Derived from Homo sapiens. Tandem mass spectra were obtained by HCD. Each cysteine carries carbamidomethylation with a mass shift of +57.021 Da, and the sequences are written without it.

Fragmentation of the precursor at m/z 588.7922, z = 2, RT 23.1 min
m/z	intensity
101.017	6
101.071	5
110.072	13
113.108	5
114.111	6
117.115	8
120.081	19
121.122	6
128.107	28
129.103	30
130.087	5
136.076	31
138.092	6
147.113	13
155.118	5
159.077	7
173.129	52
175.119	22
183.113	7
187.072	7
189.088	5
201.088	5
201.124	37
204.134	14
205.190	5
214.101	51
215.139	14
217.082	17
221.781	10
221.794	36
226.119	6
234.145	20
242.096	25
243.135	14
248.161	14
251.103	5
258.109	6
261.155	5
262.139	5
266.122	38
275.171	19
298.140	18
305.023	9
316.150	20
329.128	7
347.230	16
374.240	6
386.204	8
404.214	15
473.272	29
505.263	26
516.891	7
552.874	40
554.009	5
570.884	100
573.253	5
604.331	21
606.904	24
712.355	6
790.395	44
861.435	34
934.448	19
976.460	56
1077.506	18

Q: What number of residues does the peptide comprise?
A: 12 residues long.

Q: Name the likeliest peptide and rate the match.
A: VTDAGEVTEAGK
Confidence: 99%

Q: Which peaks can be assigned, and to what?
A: 976.460 [y(10)]; 173.129 [a(2)]; 790.395 [y(8)]; 201.124 [b(2)]; 861.435 [y(9)]; 129.103 [y(1)-18]; 505.263 [y(5)]; 604.331 [y(6)]; 316.150 [b(3)]; 275.171 [y(3)]; 1077.506 [y(11)]; 298.140 [b(3)-18]; 404.214 [y(4)]; 204.134 [y(2)]; 147.113 [y(1)]; 386.204 [y(4)-18]; 183.113 [b(2)-18]; 258.109 [AGE internal]; 130.087 [y(1)-17]; 573.253 [b(6)]

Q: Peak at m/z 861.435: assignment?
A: Ion y(9) is the peak at m/z 861.435: the last 9 residues (AGEVTEAGK), charge 1+.

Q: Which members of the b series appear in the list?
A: b2, b3 and b6.